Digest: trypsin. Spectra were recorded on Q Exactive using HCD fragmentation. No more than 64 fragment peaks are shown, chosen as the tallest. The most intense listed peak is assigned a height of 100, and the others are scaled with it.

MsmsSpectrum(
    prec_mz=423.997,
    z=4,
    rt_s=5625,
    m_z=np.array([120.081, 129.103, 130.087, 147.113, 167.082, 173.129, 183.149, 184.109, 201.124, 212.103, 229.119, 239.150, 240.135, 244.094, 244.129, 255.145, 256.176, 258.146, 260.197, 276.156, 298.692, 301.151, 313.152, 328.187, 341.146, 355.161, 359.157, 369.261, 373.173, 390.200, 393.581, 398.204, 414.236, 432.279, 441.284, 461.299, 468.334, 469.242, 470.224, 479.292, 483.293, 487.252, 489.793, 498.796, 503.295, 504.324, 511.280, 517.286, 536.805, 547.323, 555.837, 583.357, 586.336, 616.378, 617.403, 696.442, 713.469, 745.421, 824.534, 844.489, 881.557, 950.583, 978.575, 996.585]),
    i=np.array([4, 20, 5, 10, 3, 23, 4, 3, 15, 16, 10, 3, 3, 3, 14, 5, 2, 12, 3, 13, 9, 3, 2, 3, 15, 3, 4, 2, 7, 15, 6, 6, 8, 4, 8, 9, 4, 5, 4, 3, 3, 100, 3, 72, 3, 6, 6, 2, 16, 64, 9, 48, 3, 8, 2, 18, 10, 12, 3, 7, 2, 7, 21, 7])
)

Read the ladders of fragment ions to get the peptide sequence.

Since the precursor at m/z 423.997 has charge 4+, its neutral mass is 1691.959 Da.

The y ions, taken from the C-terminus, build up from water plus a proton (19.018):
y1 147.113: +128.095 = K
y2 276.156: +129.043 = E
y3 390.200: +114.044 = N
y4 487.252: +97.052 = P
From the last y ion to the intact peptide (MH+): 1205.71 = a gap, left open

In the b series, reading runs from the N-terminus and begins at a proton (1.007):
b2 256.176: +255.169 = a gap that may be R + V (this step gives no order)
b3 369.261: +113.085 = L/I
b4 468.334: +99.073 = V
b5 583.357: +115.023 = D
b6 696.442: +113.085 = L/I
b7 824.534: +128.092 = K
b8 881.557: +57.023 = G
b9 996.585: +115.028 = D

Given the precursor mass, the b ion at 996.585 and the y ion at 487.252 break bonds that are 210.14 apart: a gap that may be L/I + P (this step gives no order)

From these steps alone: [255.169]LVDLKGD[210.14]PNEK. Mass does not tell L from I, so L stands for either.

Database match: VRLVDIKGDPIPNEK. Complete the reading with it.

The gap of 255.169 is VR, calculated 255.170.
The gap of 210.14 is PI, calculated 210.137.
Total: 1691.957 Da calculated, 1691.959 Da from the precursor.

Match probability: 99%
Fragment annotation: y1-H2O = 129.103, y1-NH3 = 130.087, y1 = 147.113, PN-CO internal = 184.109, PN internal = 212.103, DI internal = 229.119, b2-NH3 = 239.150, NE internal = 244.094, y4++ = 244.129, b2 = 256.176, y2-H2O = 258.146, y2 = 276.156, KGD internal = 301.151, LVD internal = 328.187, PNE internal = 341.146, b3 = 369.261, y3-NH3 = 373.173, y3 = 390.200, KGDP internal = 398.204, DIKG internal = 414.236, b8-H2O++ = 432.279, b8++ = 441.284, b4 = 468.334, y4-H2O = 469.242, y4-NH3 = 470.224, y4 = 487.252, b9-H2O++ = 489.793, b9++ = 498.796, b10++ = 547.323, b5 = 583.357, b6 = 696.442, b7 = 824.534, b8 = 881.557, b9-H2O = 978.575, b9 = 996.585
Probably mixed in: TVDLVELERAK (3+, m/z 424.91): b2 = 201.124, y4 = 503.295, y5 = 616.378, y6 = 745.421, y7 = 844.489